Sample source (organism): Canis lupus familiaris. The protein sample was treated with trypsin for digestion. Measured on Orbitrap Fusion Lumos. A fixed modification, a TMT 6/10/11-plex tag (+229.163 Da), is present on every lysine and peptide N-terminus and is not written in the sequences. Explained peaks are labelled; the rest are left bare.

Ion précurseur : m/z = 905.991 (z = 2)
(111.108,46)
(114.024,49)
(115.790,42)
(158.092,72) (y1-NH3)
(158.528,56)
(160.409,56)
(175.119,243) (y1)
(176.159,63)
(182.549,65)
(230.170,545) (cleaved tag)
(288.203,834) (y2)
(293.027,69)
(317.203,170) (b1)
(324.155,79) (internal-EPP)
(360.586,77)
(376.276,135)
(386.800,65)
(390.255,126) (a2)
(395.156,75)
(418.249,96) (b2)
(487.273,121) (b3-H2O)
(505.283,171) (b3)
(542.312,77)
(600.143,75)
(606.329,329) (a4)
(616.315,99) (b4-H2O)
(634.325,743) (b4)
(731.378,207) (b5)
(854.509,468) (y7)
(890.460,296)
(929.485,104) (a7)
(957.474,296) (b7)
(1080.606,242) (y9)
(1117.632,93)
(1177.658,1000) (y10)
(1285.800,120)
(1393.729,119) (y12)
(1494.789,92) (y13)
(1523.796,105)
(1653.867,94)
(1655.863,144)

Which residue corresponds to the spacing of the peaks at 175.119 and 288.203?
That is a gap of 113.084, so it matches leucine or isoleucine (L/I) (residue mass 113.084).

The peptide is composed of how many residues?
It has 14 residues.

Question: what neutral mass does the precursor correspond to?
With 1.00728 as the proton mass, (m/z − 1.00728) × 2 = 1809.967 Da.

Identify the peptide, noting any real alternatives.
STSEPPEPLLQDLR (confident, 99%)

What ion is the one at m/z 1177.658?
The annotation at m/z 1177.658 is y10, which stands for the last 10 residues (PPEPLLQDLR), charge 1+.

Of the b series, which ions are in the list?
b1, b2, b3, b4, b5 and b7.